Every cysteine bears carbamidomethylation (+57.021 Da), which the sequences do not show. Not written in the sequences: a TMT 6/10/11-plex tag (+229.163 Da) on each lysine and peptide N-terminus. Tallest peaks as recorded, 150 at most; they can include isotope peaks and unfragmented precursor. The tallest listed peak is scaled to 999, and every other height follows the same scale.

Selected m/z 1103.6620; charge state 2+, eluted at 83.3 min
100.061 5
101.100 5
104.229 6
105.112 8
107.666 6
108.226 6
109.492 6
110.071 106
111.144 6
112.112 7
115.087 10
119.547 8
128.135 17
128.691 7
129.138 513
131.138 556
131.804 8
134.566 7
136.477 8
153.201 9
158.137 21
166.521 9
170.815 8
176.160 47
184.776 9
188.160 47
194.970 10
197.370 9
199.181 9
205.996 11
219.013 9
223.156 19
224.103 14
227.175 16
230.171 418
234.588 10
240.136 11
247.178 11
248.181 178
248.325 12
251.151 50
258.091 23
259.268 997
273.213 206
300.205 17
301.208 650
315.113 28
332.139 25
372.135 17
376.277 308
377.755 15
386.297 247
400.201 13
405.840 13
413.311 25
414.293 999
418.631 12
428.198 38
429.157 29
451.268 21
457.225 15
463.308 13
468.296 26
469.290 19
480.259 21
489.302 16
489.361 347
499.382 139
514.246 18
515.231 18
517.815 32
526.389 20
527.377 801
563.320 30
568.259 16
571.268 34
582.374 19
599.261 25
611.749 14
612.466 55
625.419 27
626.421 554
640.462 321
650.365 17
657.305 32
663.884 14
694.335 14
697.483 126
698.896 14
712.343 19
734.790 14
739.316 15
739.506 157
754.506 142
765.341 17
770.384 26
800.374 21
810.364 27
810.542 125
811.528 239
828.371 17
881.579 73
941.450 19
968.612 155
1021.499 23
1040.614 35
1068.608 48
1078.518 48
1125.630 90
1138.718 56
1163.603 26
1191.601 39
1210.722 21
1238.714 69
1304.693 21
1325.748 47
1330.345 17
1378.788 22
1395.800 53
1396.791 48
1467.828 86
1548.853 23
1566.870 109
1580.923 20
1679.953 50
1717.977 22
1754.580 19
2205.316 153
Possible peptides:
1. AIIIGGGPCGLSAAIHLK | 99%
Mods: only the fixed ones | Elemental formula: C94[13C]8H174N24[15N]2O25S | Error: +1.0 ppm | Matched intensity: 75% | Cleavages seen: 16 of 17 | Protein's organism: Bacillus subtilis | Neutral mass: 2205.309 Da | Residues whose order the peaks leave open: P8-C9
Annotated peaks:
ion	m/z
imm. H	110.07
reporter ion	128.14
reporter ion	129.14
reporter ion	131.14
internal II-CO	199.18
internal IH-CO	223.16
internal II	227.18
cleaved tag	230.17
internal IH	251.15
internal PC	258.09
a1	273.21
b1	301.21
internal GPC	315.11
internal GGPC	372.14
y1	376.28
a2	386.30
b2	414.29
internal PCGL	428.20
y2	489.36
a3	499.38
internal PCGLS	515.23
b3	527.38
a4	612.47
y3	626.42
b4	640.46
b5	697.48
y4	739.51
b6	754.51
y5	810.54
b7	811.53
y6	881.58
y7	968.61
a9	1040.61
b9	1068.61
b10	1125.63
y9	1138.72
a11	1210.72
b11	1238.71
b12	1325.75
b13-H2O	1378.79
y11	1395.80
b14	1467.83
y14-H2O	1548.85
y14	1566.87
y15	1679.95
b16	1717.98

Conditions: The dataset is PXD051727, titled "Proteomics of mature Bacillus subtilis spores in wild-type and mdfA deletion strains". The specimen is from Bacillus subtilis PY79. Enzyme: trypsin. The instrument in this experiment was Orbitrap Fusion.